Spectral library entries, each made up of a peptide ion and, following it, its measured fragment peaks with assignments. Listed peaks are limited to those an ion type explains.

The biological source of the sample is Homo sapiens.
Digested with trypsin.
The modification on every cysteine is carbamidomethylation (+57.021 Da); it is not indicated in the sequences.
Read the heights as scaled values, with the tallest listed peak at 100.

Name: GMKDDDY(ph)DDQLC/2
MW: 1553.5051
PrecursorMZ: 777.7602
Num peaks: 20
292.133 19 y2
403.167 5 y3-NH3
432.194 4 b4
568.160 5 b9^2
568.665 5 b9^2 iso1
623.686 3 b10-NH3^2
650.249 5 y5
662.244 7 b6
688.739 12 b11^2
905.278 14 b7
1020.299 9 b8
1117.321 5 b9-H2O
1135.342 13 b9
1246.375 3 b10-NH3
1263.392 100 b10
1358.472 17 b11-H2O
1359.447 4 b11-NH3
1360.449 6 b11-NH3 iso1
1376.471 41 b11
1554.511 62 precursor
Confidence: very strong

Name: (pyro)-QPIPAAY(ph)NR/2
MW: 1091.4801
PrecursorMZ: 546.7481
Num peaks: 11
353.216 7 IPAA internal
419.229 29 b4
442.705 21 y7^2
490.265 8 b5
532.188 39 y3
561.295 5 b6
603.229 78 y4
674.268 68 y5
754.292 4 y6-NH3
771.321 100 y6
884.406 19 y7
Confidence: very strong

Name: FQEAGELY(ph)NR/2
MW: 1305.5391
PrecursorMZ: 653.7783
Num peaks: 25
258.111 5 QE internal
259.110 7 b2-NH3
276.135 18 b2
388.149 8 b3-NH3
405.178 36 b3
416.170 3 y6^2
459.191 9 b4-NH3
476.221 14 b4
532.192 31 y3
533.229 5 b5
571.232 14 y9-H2O^2
580.242 9 y9^2
628.249 3 y4-NH3
644.766 3 precursor-H2O^2
645.275 52 y4
662.274 5 b6
756.308 10 y5-H2O
774.318 18 y5
831.340 98 y6
884.366 4 y7-H2O
902.378 77 y7
1013.408 23 y8-H2O
1031.421 100 y8
1141.453 13 y9-H2O
1306.550 61 precursor
Confidence: very strong